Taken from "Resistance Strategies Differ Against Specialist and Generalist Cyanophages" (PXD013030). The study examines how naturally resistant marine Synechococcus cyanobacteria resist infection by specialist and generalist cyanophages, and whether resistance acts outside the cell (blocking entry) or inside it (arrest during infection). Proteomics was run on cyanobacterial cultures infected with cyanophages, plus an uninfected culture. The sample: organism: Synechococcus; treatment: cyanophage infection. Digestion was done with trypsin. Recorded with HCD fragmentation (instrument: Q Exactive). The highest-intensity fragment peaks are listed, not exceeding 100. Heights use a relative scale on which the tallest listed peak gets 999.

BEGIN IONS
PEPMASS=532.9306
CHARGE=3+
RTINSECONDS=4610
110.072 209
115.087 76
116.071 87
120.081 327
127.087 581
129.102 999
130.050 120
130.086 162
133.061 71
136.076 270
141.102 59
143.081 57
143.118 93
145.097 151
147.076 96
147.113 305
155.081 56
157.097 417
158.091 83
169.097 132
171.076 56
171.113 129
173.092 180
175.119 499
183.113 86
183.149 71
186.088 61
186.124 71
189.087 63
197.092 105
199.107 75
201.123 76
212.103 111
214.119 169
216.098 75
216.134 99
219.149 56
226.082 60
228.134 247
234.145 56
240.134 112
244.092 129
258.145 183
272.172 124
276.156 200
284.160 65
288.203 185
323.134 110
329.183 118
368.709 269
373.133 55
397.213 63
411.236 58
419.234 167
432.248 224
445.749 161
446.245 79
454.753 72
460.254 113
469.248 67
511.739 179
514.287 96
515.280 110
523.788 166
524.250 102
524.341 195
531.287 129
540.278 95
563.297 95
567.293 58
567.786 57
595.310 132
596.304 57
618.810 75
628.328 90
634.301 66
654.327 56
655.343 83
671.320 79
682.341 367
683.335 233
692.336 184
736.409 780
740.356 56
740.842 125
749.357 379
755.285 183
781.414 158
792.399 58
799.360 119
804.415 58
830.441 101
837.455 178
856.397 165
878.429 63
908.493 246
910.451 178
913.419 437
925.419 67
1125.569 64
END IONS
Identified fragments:
m/z 147.113: y1 +K
m/z 276.156: y2 +E
m/z 432.248: y4 +GV
m/z 595.310: y5 +Y
m/z 682.341: y6 +S
m/z 781.414: y7 +V
m/z 910.451: y8 +E
m/z 1125.569: y10 +SK
m/z 563.297: y10(2+)
m/z 692.336: y12(2+) +EE
m/z 749.357: y13(2+) +N
m/z 214.119: b2 +VN
m/z 129.102: y1-H2O
m/z 130.086: y1-NH3
m/z 258.145: y2-H2O
m/z 618.810: y11-H2O(2+)
m/z 683.335: y12-H2O(2+)
m/z 740.356: y13-H2O(2+)
m/z 740.842: y13-NH3(2+)
m/z 197.092: b2-NH3
m/z 186.124: a2
m/z 373.133: int NEE
m/z 136.076: imm Y
First choice: VNEESKEVSYGVEK, 0.99
Modifications: none
Elemental formula: C68H109N17O27
Monoisotopic mass: 1595.7679 Da
Intensity explained: 31%
Bonds covered: 10 of 13
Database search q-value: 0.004
Specificity: one end was not made by the enzyme
Residues the ladder does not order: S5-K6, G11-V12